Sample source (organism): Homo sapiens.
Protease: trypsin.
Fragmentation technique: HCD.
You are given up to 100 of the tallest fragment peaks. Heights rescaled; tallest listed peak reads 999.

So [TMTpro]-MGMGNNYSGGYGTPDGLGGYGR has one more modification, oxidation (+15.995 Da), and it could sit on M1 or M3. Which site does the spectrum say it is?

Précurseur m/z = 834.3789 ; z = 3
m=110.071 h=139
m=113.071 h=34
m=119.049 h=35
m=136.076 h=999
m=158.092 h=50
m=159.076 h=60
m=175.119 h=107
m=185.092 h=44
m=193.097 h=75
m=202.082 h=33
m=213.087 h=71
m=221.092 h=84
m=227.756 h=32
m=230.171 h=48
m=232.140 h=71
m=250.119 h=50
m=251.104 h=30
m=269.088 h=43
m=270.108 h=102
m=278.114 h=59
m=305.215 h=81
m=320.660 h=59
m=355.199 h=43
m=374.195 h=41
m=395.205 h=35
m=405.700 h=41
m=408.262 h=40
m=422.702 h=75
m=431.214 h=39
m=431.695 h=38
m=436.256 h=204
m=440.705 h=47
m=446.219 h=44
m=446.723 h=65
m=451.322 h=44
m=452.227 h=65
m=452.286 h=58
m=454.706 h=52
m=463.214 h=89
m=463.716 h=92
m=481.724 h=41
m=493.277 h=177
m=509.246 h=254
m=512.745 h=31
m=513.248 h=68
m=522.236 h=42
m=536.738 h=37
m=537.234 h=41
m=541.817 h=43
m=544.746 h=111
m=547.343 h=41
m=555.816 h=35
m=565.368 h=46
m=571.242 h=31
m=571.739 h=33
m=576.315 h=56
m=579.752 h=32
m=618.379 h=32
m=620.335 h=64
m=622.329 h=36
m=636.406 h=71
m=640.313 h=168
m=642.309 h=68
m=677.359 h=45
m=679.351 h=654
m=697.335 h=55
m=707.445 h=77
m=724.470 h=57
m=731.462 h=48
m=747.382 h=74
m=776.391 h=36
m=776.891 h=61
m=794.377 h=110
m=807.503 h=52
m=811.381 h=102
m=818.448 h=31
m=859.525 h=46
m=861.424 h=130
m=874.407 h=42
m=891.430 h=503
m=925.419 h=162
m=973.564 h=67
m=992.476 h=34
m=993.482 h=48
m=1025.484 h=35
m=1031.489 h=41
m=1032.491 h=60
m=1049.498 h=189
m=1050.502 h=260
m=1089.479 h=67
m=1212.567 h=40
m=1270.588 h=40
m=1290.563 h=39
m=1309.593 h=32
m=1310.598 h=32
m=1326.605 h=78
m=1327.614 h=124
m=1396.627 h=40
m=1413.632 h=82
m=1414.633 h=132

Localization to M3 is in line with b(1) at 436.256 and b(2) at 493.277; localization to M1 is not. [TMTpro]-MGM[Oxidation]GNNYSGGYGTPDGLGGYGR, modified at M3.

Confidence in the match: 0.99
Fragment assignments:
- 136.076: immonium Y
- 158.092: y(1)-NH3
- 159.076: int(GT)
- 175.119: y(1)
- 185.092: int(PD-CO)
- 193.097: int(GY-CO)
- 202.082: int(SGG)
- 213.087: int(PD)
- 221.092: int(GY)
- 232.140: y(2)
- 250.119: int(NY-CO)
- 251.104: int(YS)
- 270.108: int(PDG)
- 278.114: int(NY)
- 305.215: intact tag
- 395.205: y(3)
- 408.262: a(1)
- 436.256: b(1)
- 446.219: y(9)++
- 452.227: y(4)
- 493.277: b(2)
- 509.246: y(5)
- 576.315: b(3)-CH4SO
- 622.329: y(6)
- 640.313: b(3)
- 679.351: y(7)
- 697.335: b(4)
- 747.382: b(5)-CH4SO
- 794.377: y(8)
- 811.381: b(5)
- 861.424: b(6)-CH4SO
- 874.407: y(9)-NH3
- 891.430: y(9)
- 925.419: b(6)
- 992.476: y(10)
- 1031.489: y(11)-H2O
- 1049.498: y(11)
- 1212.567: y(12)
- 1309.593: y(14)-NH3
- 1310.598: y(14)-NH3 13C
- 1326.605: y(14)
- 1327.614: y(14) 13C
- 1396.627: y(15)-NH3
- 1413.632: y(15)
- 1414.633: y(15) 13C